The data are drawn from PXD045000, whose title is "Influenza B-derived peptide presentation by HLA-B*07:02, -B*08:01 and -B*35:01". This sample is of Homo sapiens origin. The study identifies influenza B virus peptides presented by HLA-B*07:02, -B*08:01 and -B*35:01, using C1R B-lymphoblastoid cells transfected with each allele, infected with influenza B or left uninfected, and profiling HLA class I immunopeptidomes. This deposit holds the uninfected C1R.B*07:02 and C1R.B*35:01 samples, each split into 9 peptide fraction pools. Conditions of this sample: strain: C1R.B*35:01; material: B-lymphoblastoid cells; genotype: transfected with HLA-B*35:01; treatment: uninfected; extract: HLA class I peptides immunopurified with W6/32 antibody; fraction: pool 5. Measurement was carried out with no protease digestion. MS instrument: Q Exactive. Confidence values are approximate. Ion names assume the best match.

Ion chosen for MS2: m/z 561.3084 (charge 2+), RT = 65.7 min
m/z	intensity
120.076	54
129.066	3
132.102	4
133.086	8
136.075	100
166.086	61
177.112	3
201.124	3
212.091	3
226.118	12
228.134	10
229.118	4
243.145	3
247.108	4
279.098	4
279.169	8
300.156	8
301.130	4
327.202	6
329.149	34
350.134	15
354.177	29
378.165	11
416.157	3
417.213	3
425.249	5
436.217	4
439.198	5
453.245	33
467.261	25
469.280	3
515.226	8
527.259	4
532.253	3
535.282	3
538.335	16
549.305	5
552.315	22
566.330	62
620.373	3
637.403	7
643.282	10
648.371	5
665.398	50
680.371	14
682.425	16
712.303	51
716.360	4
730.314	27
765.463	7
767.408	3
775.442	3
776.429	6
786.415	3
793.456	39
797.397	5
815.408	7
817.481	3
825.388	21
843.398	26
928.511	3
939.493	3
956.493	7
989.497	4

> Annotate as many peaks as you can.
  136.08 immonium Y
  166.09 y1
  226.12 int PQ
  228.13 int QV
  327.20 int QVV
  329.15 y2
  354.18 int PQQ
  439.20 y3-H2O
  453.25 int PQQV
  467.26 b4
  538.34 a5
  549.31 b5-NH3
  552.32 int PQQVV
  566.33 b5
  637.40 a6
  648.37 b6-NH3
  665.40 b6
  680.37 int PQQVVQ
  765.46 a7
  775.44 b7-H2O
  776.43 b7-NH3
  793.46 b7
  939.49 b8-NH3

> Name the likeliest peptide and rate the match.
1. LPQQVVQYF [0.99]

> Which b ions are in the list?
b4, b5, b6 and b7.

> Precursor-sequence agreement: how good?
theoretical_mz=561.3031; error=+9.4 ppm.

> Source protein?
Copine-2 (CPNE2, Q96FN4), residues 527 to 535.

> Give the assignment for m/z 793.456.
That's b7 at m/z 793.456, in other words the first 7 residues (LPQQVVQ), charge 1+.